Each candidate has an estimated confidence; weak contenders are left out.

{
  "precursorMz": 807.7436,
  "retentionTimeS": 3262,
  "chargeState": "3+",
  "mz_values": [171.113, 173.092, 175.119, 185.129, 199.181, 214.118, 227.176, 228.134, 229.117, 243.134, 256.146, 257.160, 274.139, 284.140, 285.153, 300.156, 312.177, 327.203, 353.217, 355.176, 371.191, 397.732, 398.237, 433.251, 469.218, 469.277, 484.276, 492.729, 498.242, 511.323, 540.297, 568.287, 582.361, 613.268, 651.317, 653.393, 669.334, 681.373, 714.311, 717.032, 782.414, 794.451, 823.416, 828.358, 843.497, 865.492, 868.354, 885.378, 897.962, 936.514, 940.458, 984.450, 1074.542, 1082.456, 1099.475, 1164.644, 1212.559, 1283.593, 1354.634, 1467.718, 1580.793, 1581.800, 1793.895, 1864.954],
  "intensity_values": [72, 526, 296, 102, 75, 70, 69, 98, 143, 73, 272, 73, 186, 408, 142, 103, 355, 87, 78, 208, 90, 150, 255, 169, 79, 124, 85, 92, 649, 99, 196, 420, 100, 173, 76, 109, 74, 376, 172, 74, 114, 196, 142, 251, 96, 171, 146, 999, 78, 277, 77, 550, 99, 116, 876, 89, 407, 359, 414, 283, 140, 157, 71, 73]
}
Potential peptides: {"TATPWAGGVILAAIDVGNTDGEHR": "confident"}
Modified residues: none; Chemical formula: C105H165N31O35; Precursor mass error: +0.2 ppm; Cleavages seen: 18 of 23; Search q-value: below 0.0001; Measured neutral mass: 2420.209 Da
Assigned peaks:
  173.092 b2
  175.119 y1
  185.129 int. LA
  199.181 int. IL-CO
  214.118 int. GGV
  227.176 int. IL
  229.117 int. ID
  256.146 int. PW-CO
  274.139 b3
  284.140 int. PW
  285.153 int. AGGV
  300.156 int. AID
  312.177 y2
  327.203 int. GGVI
  355.176 int. PWA
  371.191 b4
  469.218 int. PWAGG
  492.729 y9²⁺
  498.242 y4
  568.287 int. PWAGGV
  613.268 y5
  714.311 y6
  823.416 b9-H2O
  828.358 y7
  868.354 y8-NH3
  885.378 y8
  984.450 y9
  1074.542 y21²⁺
  1082.456 y10-NH3
  1099.475 y10
  1212.559 y11
  1283.593 y12
  1354.634 y13
  1467.718 y14
  1580.793 y15
  1581.800 y15 iso1
  1864.954 y19

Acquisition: Protein cleavage by trypsin. Instrument for these spectra: Q Exactive.